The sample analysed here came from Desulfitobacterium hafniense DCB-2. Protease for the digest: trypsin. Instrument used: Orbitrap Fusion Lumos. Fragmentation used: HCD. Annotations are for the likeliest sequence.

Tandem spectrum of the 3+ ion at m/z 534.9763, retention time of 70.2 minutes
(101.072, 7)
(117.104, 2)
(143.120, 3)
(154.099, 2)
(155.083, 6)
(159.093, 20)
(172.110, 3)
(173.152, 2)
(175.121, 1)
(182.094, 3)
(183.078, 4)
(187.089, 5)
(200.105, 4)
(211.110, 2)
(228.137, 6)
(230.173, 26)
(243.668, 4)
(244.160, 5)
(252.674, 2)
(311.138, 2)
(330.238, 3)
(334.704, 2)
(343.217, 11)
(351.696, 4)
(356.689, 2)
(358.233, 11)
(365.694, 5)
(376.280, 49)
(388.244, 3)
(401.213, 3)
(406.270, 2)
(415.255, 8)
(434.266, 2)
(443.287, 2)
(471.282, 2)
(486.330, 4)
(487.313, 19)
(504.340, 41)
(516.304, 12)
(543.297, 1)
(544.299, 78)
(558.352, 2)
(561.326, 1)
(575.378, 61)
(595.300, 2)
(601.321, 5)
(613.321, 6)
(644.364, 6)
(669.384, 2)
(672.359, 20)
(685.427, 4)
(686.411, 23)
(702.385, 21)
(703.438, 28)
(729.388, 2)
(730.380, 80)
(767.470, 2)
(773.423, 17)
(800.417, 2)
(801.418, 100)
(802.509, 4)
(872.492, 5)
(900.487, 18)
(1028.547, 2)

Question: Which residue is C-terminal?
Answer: Lysine (K)

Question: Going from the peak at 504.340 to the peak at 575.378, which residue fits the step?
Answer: The step is 71.038; alanine (A) has residue mass 71.037 and matches it.

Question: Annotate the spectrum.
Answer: 376.28 y1, 504.34 y2, 252.67 y2^2, 575.38 y3, 703.44 y4, 802.51 y5, 358.23 b1, 415.26 b2, 544.30 b3, 730.38 b4, 801.42 b5, 900.49 b6, 1028.55 b7, 486.33 y2-H2O, 487.31 y2-NH3, 244.16 y2-NH3^2, 558.35 y3-NH3, 685.43 y4-H2O, 686.41 y4-NH3, 330.24 a1, 516.30 a3, 702.39 a4, 773.42 a5, 872.49 a6, 172.11 internal QA-CO, 200.11 internal QA, 228.14 internal VQ, 101.07 imm. Q, 159.09 imm. W, 230.17 intact tag

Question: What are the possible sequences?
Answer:
#1 [TMT6plex]-QGEWAVQAQK[TMT6plex], 0.99

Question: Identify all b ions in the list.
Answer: b1, b2, b3, b4, b5, b6 and b7.

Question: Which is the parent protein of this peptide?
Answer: Major membrane immunogen, membrane-anchored lipoprotein (Dhaf_1503, B8FP30), residues 358 to 367.

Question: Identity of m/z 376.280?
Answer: mz=376.280; ion=y1; description=the last residue (K), charge 1+

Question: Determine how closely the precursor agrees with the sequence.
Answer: The calculated m/z equals 534.9717; accordingly, the error equals +8.7 ppm.